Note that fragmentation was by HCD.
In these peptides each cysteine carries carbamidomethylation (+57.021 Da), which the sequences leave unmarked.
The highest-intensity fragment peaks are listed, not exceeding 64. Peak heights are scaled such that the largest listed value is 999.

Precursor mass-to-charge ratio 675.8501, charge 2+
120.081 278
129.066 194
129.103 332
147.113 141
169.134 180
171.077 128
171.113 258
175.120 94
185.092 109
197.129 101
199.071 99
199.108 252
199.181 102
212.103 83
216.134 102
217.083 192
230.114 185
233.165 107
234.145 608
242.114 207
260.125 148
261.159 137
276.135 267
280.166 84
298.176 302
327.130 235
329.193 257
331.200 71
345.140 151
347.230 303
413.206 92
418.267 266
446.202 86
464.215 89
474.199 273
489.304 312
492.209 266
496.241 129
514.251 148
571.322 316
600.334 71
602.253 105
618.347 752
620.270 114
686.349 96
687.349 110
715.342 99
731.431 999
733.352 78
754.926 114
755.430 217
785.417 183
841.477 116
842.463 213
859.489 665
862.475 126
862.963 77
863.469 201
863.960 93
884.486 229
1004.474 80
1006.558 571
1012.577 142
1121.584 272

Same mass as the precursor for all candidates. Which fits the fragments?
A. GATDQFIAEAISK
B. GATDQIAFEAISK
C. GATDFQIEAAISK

Option C. In terms of matched b and y ions, the counts are 14 for A, 10 for B and 17 for C.

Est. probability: 99%
Assigned peaks:
immonium F 120.081
b2 129.066
y1-H2O 129.103
y1 147.113
int(TD-H2O) 199.071
b3-H2O 212.103
y2-H2O 216.134
int(TD) 217.083
b3 230.114
y2 234.145
int(FQ) 276.135
b4-H2O 327.130
b4 345.140
y3 347.230
y4 418.267
a5 464.215
b5-H2O 474.199
y5 489.304
b5 492.209
y6-H2O 600.334
b6-H2O 602.253
y6 618.347
b6 620.270
b7-H2O 715.342
y7 731.431
b7 733.352
y8-H2O 841.477
y8-NH3 842.463
y8 859.489
b10 1004.474
y9 1006.558
y10 1121.584